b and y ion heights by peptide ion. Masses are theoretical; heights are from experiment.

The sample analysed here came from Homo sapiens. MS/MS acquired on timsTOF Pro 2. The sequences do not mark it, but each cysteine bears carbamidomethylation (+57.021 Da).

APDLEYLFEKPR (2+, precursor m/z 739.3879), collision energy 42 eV
[
284.124 ... 100 [b(3)]
397.208 ... 63 [b(4)]
400.267 ... 40 [y(3)]
526.251 ... 74 [b(5)]
529.309 ... 96 [y(4)]
676.378 ... 89 [y(5)]
689.314 ... 50 [b(6)]
789.462 ... 38 [y(6)]
802.398 ... 8 [b(7)]
952.525 ... 19 [y(7)]
1078.509 ... 44 [b(9)]
1081.568 ... 67 [y(8)]
1194.652 ... 37 [y(9)]
1309.679 ... 79 [y(10)]
]

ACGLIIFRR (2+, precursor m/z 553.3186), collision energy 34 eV
[
232.075 ... 46 [b(2)]
289.096 ... 54 [b(3)]
331.220 ... 43 [y(2)]
402.181 ... 17 [b(4)]
478.288 ... 54 [y(3)]
515.265 ... 14 [b(5)]
591.373 ... 42 [y(4)]
704.457 ... 91 [y(5)]
817.541 ... 18 [y(6)]
874.562 ... 100 [y(7)]
931.518 ... 57 [b(8)]
]

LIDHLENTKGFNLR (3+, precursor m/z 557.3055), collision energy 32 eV
[
367.719 ... 38 [y(6)(2+)]
402.246 ... 55 [y(3)]
479.261 ... 74 [b(4)]
539.786 ... 49 [y(9)(2+)]
549.314 ... 68 [y(4)]
561.301 ... 49 [b(10)(2+)]
592.345 ... 29 [b(5)]
596.328 ... 45 [y(10)(2+)]
606.336 ... 100 [y(5)]
664.857 ... 57 [y(11)(2+)]
721.388 ... 34 [b(6)]
722.371 ... 41 [y(12)(2+)]
734.431 ... 73 [y(6)]
778.913 ... 35 [y(13)(2+)]
835.431 ... 28 [b(7)]
835.478 ... 32 [y(7)]
936.479 ... 30 [b(8)]
949.521 ... 27 [y(8)]
1078.564 ... 13 [y(9)]
1191.648 ... 29 [y(10)]
]

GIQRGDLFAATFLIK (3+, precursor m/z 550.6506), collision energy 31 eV
[
346.721 ... 27 [y(6)(2+)]
370.706 ... 51 [b(7)(2+)]
520.349 ... 41 [y(4)]
621.397 ... 83 [y(5)]
627.321 ... 64 [b(6)]
692.434 ... 100 [y(6)]
740.405 ... 70 [b(7)]
740.420 ... 57 [y(13)(2+)]
763.471 ... 38 [y(7)]
887.473 ... 23 [b(8)]
910.540 ... 20 [y(8)]
958.510 ... 6 [b(9)]
]

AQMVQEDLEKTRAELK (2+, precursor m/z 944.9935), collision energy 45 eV
[
331.143 ... 93 [b(3)]
430.212 ... 98 [b(4)]
460.277 ... 63 [y(4)]
558.270 ... 100 [b(5)]
616.378 ... 100 [y(5)]
687.313 ... 46 [b(6)]
717.425 ... 83 [y(6)]
802.340 ... 51 [b(7)]
845.520 ... 75 [y(7)]
915.424 ... 55 [b(8)]
974.563 ... 53 [y(8)]
1044.467 ... 46 [b(9)]
1087.647 ... 68 [y(9)]
1331.717 ... 57 [y(11)]
1459.775 ... 51 [y(12)]
1558.844 ... 64 [y(13)]
]